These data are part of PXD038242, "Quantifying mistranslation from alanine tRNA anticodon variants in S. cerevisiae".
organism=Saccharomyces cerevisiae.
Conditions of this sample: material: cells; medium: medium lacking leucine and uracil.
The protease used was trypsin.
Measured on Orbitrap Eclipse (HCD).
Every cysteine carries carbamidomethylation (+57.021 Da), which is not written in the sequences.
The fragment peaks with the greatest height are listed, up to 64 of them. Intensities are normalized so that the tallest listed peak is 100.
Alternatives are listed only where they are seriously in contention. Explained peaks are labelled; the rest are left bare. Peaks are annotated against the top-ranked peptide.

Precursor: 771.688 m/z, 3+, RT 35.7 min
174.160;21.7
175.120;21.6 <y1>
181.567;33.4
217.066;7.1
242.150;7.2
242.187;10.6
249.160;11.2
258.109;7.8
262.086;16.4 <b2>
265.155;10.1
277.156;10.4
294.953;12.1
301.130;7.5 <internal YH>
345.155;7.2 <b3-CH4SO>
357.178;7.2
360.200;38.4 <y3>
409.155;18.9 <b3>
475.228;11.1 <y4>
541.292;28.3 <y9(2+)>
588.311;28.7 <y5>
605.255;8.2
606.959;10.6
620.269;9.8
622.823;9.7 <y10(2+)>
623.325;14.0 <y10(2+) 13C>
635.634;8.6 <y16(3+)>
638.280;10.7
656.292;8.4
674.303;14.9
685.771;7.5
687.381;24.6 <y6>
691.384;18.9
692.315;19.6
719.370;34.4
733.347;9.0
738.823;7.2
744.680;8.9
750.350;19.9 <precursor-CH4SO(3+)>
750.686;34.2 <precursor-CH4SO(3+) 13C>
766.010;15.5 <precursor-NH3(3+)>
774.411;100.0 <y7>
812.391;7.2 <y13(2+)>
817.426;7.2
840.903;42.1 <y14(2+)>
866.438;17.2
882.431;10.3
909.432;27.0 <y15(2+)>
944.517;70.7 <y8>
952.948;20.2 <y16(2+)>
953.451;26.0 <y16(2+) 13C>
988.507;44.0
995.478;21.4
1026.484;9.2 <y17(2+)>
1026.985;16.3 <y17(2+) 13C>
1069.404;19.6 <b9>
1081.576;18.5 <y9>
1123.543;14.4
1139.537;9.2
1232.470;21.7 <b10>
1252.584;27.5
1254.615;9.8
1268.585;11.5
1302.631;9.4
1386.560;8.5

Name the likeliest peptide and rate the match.
M(+15.99)NFSHGSYEYHK(+42.01)SVIDNAR, probability 0.99